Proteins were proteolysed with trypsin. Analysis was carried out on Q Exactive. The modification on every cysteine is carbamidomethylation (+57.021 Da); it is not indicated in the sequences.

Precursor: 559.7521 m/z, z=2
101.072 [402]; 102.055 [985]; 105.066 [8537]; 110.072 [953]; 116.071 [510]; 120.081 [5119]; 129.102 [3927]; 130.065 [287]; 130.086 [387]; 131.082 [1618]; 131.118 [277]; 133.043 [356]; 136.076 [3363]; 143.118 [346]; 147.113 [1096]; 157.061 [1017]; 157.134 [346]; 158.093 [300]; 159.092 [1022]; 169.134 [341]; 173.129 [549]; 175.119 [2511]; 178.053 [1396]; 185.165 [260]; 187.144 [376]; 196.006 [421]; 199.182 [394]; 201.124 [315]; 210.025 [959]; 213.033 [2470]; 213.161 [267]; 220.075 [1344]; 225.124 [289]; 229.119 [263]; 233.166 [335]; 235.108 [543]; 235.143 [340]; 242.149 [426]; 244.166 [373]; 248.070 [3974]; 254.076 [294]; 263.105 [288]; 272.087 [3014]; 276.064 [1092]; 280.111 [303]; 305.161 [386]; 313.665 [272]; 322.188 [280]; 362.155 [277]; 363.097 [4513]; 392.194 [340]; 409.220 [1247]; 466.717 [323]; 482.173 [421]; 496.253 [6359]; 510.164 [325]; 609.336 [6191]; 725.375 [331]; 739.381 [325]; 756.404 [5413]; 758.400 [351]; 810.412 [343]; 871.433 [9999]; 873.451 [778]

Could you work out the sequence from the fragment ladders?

Taking the precursor at m/z 559.7521 with its charge of 2+, we get a neutral mass of 1117.490 Da.

y ions in order from the C-terminus, measured from water plus a proton (19.018):
y1 175.119: +156.101 = R
y2 322.188: +147.069 = F
y3 409.220: +87.032 = S
y4 496.253: +87.033 = S
y5 609.336: +113.083 = L/I
y6 756.404: +147.068 = F
y7 871.433: +115.029 = D
How far from the last y ion to MH+? 247.06 = maybe C(+57.02) + S; order not shown

With a proton (1.007) as the starting point, the b ladder from the N-terminus reads:
b2 248.070: +247.063 = maybe C(+57.02) + S; order not shown
b3 363.097: +115.027 = D
b4 510.164: +147.067 = F

That gives [247.063 Da]DFLSSFR; these steps do not settle the rest. L stands for leucine or isoleucine, which have the same mass.

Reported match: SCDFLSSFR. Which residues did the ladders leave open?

Gap 247.063 -> SC[Carbamidomethyl] (247.063)
Calculated mass 1117.486 Da; observed 1117.490 Da.

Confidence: 99%
Fragment matches: y7 871.43, y4 496.25, y5 609.34, y6 756.40, immonium F 120.08, b3 363.10, b2 248.07, y1 175.12, a2 220.08, y3 409.22, internal CD 276.06, internal LS-28 173.13, internal SF 235.11, a4 482.17, y2-17 305.16, immonium C(cam) 133.04, y3-17 392.19, b4 510.16, y6-17 739.38, internal LS 201.12, y1-17 158.09, internal DF 263.11, y2 322.19